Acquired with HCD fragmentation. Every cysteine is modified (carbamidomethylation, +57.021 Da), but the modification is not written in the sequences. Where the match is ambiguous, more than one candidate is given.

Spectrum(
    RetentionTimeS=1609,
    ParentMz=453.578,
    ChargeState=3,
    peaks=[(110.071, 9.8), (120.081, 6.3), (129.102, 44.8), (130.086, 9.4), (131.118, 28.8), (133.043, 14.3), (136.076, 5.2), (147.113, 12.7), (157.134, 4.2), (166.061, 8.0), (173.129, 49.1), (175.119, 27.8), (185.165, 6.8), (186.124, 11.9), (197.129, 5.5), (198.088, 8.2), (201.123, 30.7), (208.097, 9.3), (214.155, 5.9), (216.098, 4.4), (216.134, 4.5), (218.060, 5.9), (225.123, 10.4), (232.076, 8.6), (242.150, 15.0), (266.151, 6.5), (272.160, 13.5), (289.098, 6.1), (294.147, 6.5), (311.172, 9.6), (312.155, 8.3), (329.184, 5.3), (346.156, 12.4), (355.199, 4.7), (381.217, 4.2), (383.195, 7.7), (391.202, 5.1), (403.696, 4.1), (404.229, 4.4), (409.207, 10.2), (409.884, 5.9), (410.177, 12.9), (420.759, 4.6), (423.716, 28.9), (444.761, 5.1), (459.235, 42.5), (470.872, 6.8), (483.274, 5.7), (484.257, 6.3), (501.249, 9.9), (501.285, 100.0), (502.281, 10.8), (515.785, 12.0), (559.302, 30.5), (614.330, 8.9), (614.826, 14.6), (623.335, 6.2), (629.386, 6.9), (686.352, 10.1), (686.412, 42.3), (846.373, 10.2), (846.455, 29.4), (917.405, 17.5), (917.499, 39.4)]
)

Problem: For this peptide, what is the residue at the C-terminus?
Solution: The residue is arginine (R).

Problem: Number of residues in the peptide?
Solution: It contains 12 residues.

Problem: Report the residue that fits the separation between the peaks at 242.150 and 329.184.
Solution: Measured gap 87.034 versus residue mass 87.032: a match to serine (S).

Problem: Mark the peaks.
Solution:
  175.119 y1
  404.229 y3
  501.285 y4
  629.386 y5
  686.412 y6
  423.716 y7²⁺
  459.235 y8²⁺
  515.785 y9²⁺
  559.302 y10²⁺
  623.335 y11²⁺
  242.150 b2
  329.184 b3
  483.274 y4-H2O
  484.257 y4-NH3
  614.330 y11-H2O²⁺
  225.123 b2-NH3
  311.172 b3-H2O
  312.155 b3-NH3
  214.155 a2
  272.160 int. SLA
  289.098 int. ACG
  346.156 int. CGK
  133.043 imm. C(cam)

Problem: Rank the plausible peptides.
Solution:
  LQSLACGKPTQR: 0.99

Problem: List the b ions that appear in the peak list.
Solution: b2 and b3.